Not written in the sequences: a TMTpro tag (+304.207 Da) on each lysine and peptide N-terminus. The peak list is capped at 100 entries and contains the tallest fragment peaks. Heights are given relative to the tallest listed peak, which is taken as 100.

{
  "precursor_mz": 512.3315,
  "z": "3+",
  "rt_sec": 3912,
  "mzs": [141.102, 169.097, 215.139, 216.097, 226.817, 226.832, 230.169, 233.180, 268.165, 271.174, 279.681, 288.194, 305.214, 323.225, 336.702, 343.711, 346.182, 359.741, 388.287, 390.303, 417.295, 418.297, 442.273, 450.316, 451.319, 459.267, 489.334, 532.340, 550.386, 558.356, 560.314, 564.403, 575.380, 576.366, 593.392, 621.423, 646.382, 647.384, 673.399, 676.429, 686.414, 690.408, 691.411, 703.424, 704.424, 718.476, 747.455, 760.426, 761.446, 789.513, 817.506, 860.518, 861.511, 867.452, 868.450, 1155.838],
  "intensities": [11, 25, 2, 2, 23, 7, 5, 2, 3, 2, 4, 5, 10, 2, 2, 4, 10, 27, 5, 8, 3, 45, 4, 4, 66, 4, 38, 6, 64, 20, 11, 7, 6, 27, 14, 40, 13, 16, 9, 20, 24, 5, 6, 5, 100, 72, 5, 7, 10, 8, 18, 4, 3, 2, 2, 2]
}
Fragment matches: y1 (451.32), y2 (550.39), y3 (621.42), y4 (718.48), y4++ (359.74), b1 (418.30), b2 (489.33), b3 (576.37), b4 (704.42), b5 (817.51), b3-H2O (558.36), b4-H2O (686.41), a1 (390.30), a4 (676.43), a5 (789.51), int PA-CO (141.10), int PA (169.10), int SQ (216.10), int PAV (268.17), cleaved tag (305.21)
Sequence: IASQIPAVK
Estimated confidence: very high
Mods: only the fixed ones; Elemental formula: C58[13C]14H125N13[15N]4O18; Error: -0.8 ppm; Bonds covered: 8 of 8; From protein: Type I restriction enzyme endonuclease subunit (hsdR, Q6MH63); Neutral mass: 1533.973 Da

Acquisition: Sample: Bdellovibrio bacteriovorus HD100. Experimental condition: strain: HD100 and K-12 MG1655; material: cell pellet; genotype: wild type; medium: Ca/HEPES buffer. The digestion used trypsin. The mass spectrometer was Orbitrap Fusion Lumos.